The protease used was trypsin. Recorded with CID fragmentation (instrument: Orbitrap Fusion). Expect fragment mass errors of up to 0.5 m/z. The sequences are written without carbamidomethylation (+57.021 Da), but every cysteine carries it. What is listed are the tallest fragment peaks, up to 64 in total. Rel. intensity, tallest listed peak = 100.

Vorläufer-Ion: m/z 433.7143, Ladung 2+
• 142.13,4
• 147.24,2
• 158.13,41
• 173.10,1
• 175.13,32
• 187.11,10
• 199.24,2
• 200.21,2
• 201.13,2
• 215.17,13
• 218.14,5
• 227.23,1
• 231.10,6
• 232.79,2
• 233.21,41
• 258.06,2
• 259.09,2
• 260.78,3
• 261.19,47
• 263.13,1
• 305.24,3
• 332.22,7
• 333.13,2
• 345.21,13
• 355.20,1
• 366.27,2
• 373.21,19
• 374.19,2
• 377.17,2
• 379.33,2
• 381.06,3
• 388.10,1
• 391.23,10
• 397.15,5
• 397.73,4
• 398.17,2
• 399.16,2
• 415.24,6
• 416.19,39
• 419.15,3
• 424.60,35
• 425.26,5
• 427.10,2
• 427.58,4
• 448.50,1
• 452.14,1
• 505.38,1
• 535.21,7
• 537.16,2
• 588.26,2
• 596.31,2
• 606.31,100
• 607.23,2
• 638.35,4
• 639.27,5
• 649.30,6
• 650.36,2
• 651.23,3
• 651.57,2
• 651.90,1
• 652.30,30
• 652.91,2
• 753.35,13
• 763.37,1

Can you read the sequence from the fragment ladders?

Precursor m/z = 433.7143, charge = 2+, neutral mass = 865.414 Da.

y ions, from the C-terminus, starting at water plus a proton (19.018):
y2 218.14: +199.12 = a gap that may be A + K/Q (this step gives no order)
y(n) 535.21: +317.07 = a gap that may be M + W (this step gives no order)
y(n) 606.31: +71.10 = A
y(n) 753.35: +147.04 = F
Last y ion to MH+: 113.07 = L/I

b series, reading in from the N-terminus, initial value a proton (1.007):
b2 261.19: +260.18 = a gap that may be E + M, or F + L/I, or L/I + M(+15.99), or P + Y (this step gives no order)
b3 332.22: +71.03 = A
b4 419.15: +86.93 = S
b6 649.30: +230.15 = a gap that may be D + D, or E + T, or M + V (this step gives no order)
(MH+ - H2O) less the final b ion: 199.11 = a gap that may be A + K/Q (this step gives no order)

Partial sequence: LFAS[230.15][199.12]. L = Leu or Ile.

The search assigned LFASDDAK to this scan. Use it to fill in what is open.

230.15: DD, 230.054 by calculation
199.12: AK, 199.132 by calculation
Peptide mass: 865.418 Da (calculated).

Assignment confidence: very strong, 99%
Ion assignments:
218.14 y2
535.21 y5
606.31 y6
753.35 y7
261.19 b2
332.22 b3
419.15 b4
649.30 b6
588.26 y6-H2O
233.21 a2
391.23 a4
424.60 prec-H2O 2+
607.23 y6 isotope
650.36 b6 isotope